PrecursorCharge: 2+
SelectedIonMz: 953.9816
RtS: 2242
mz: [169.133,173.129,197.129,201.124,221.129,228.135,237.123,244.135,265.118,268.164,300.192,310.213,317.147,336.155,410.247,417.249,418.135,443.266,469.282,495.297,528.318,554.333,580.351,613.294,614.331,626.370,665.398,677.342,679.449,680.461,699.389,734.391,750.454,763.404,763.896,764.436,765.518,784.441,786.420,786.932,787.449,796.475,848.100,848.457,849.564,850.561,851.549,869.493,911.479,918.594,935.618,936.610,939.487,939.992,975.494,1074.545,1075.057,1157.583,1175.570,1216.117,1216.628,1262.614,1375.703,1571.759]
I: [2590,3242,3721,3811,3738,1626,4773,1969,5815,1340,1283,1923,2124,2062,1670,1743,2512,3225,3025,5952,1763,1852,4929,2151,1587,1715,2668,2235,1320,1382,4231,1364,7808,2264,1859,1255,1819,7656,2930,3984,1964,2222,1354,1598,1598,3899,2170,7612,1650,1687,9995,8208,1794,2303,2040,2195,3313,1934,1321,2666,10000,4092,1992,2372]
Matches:
#1 TYAPVISAEKAYHEQLS, strong, 90%
Chemical formula: C86H131N21O28 | Precursor error: +0.7 ppm | Intensity explained: 16% | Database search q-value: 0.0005 | Precursor neutral mass: 1905.949 Da
Annotation: 265.118 is b2, 237.123 is a2, 1262.614 is y11, 201.124 is y2-H2O, 786.420 is y14++, 613.294 is y5, 336.155 is b3, 975.494 is y8, 1375.703 is y12, 1175.570 is y10

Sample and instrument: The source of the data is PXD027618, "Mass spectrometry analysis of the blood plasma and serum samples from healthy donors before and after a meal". Sampled organism(s): Homo sapiens. Sample details: material: blood serum; clinical group: healthy; extract: endogenous peptides (below 10 kDa ultrafiltrate, C18 desalted). The peptides went into the measurement without being digested by a protease. The instrument was Q Exactive HF.